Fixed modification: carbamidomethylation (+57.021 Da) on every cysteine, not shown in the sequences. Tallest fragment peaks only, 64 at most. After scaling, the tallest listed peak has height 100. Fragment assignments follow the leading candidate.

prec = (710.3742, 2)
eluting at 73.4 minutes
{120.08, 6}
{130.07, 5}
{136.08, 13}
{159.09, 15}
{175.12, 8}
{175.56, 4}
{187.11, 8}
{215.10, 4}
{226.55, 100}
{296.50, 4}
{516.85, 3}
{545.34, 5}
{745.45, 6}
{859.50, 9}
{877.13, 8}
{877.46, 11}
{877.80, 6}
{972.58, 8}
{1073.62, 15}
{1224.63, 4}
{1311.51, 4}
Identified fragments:
  175.12 y1
  545.34 y5
  745.45 y7
  859.50 y8
  972.58 y9
  1073.62 y10
  159.09 Imm-W
Sequences that fit:
* WCTLNSITGVIR: very strong, 99%
Mods: only the fixed ones; Formula: C62H102N18O18S; Monoisotopic mass: 1418.7340 Da; Explained intensity: 27%; Source protein: Serine/threonine-protein phosphatase (FOMPIDRAFT_1166237, S8DXJ3); Residues: 352-363; Neutral mass: 1418.734 Da

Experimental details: The sample derives from Fomitopsis pinicola. Enzymatic digestion was performed using trypsin. Recorded on Orbitrap Exploris 480.